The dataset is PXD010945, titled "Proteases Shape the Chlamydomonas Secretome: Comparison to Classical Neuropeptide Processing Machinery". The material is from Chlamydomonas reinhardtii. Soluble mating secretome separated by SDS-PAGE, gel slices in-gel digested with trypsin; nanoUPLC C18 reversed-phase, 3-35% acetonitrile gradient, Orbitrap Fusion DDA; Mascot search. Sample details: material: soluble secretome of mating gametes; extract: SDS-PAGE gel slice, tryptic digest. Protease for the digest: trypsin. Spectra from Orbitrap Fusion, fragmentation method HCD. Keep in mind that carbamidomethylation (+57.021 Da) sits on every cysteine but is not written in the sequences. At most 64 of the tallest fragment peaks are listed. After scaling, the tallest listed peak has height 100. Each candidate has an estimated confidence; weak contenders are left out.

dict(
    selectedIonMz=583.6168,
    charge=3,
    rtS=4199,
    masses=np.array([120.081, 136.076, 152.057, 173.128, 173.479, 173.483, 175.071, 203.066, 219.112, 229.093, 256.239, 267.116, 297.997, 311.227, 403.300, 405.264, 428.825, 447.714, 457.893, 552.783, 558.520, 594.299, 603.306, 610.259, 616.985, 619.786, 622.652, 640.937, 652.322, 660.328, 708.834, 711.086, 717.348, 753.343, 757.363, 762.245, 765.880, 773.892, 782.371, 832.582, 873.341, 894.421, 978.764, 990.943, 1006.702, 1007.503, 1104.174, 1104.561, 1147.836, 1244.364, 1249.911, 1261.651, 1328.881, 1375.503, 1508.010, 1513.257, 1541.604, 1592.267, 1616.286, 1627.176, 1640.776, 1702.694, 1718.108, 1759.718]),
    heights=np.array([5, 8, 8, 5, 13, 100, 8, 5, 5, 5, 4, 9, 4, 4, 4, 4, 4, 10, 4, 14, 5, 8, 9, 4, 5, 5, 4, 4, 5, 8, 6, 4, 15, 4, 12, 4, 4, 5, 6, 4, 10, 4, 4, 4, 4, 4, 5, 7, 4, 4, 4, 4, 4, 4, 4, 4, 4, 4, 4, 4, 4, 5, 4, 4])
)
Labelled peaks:
594.30,y6
757.36,y7
894.42,y8
447.71,y8 2+
1007.50,y9
1104.56,y10
552.78,y10 2+
603.31,y11 2+
660.33,y12 2+
717.35,y13 2+
773.89,y14 2+
203.07,b2
708.83,y13-NH3 2+
175.07,a2
136.08,immonium Y
Interpretation: DSLNNTPLHYAAGYGR
Posterior probability: 99%
Mods: none | Calculated monoisotopic mass: 1747.8278 Da | Intensity explained: 27% | Cleavages seen: 9 of 15 | Protein: Uncharacterized protein (CHLRE_17g702200v5, A0A2K3CP02) | Organism: Chlamydomonas reinhardtii | Observed mass: 1747.829 Da | Residues whose order the peaks leave open: D1-S2, A11-R16